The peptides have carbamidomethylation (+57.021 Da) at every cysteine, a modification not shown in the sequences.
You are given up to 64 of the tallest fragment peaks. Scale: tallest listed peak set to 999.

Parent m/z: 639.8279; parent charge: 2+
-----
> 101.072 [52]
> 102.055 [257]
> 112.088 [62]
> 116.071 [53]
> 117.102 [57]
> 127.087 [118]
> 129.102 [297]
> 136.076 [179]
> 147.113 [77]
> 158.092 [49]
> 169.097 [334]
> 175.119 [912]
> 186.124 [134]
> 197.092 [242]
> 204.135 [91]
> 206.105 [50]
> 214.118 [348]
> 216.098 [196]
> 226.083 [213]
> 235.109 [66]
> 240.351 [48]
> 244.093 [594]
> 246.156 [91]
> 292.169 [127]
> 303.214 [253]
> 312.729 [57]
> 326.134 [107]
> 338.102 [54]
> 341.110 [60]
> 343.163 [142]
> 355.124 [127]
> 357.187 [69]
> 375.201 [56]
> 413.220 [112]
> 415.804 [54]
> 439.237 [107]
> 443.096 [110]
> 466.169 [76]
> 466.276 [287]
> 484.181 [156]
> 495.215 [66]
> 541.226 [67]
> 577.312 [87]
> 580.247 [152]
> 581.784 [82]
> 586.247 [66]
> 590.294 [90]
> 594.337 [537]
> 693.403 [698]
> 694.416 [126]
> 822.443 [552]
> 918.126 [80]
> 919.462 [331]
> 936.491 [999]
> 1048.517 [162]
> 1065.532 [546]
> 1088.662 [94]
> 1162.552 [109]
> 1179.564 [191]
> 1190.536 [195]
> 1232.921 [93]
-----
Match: VNENEVQYKR
Confidence: confident
Modifications: none
Mass error: +3.8 ppm
Share of listed intensity explained: 72%
Peak assignments:
-----
> 101.072 [52] "imm. Q"
> 102.055 [257] "imm. E"
> 112.088 [62] "imm. R-NH3"
> 116.071 [53] "n/a"
> 117.102 [57] "n/a"
> 127.087 [118] "n/a"
> 129.102 [297] "n/a"
> 136.076 [179] "imm. Y"
> 147.113 [77] "n/a"
> 158.092 [49] "y1-NH3"
> 169.097 [334] "n/a"
> 175.119 [912] "y1"
> 186.124 [134] "a2"
> 197.092 [242] "b2-NH3"
> 204.135 [91] "n/a"
> 206.105 [50] "n/a"
> 214.118 [348] "b2"
> 216.098 [196] "internal NE-CO"
> 226.083 [213] "internal NE-H2O"
> 235.109 [66] "n/a"
> 240.351 [48] "n/a"
> 244.093 [594] "internal NE"
> 246.156 [91] "n/a"
> 292.169 [127] "n/a"
> 303.214 [253] "y2"
> 312.729 [57] "n/a"
> 326.134 [107] "b3-NH3"
> 338.102 [54] "n/a"
> 341.110 [60] "n/a"
> 343.163 [142] "b3"
> 355.124 [127] "n/a"
> 357.187 [69] "n/a"
> 375.201 [56] "n/a"
> 413.220 [112] "n/a"
> 415.804 [54] "n/a"
> 439.237 [107] "n/a"
> 443.096 [110] "n/a"
> 466.169 [76] "n/a"
> 466.276 [287] "y3"
> 484.181 [156] "n/a"
> 495.215 [66] "n/a"
> 541.226 [67] "n/a"
> 577.312 [87] "y4-NH3"
> 580.247 [152] "n/a"
> 581.784 [82] "y9-NH3++"
> 586.247 [66] "b5"
> 590.294 [90] "y9++"
> 594.337 [537] "y4"
> 693.403 [698] "y5"
> 694.416 [126] "n/a"
> 822.443 [552] "y6"
> 918.126 [80] "n/a"
> 919.462 [331] "y7-NH3"
> 936.491 [999] "y7"
> 1048.517 [162] "y8-NH3"
> 1065.532 [546] "y8"
> 1088.662 [94] "n/a"
> 1162.552 [109] "y9-NH3"
> 1179.564 [191] "y9"
> 1190.536 [195] "n/a"
> 1232.921 [93] "n/a"
-----

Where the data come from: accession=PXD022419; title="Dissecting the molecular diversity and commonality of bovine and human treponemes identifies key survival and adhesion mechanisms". Recorded for this sample: material: cell pellet. Proteolytic enzyme: trypsin. Acquired on Q Exactive.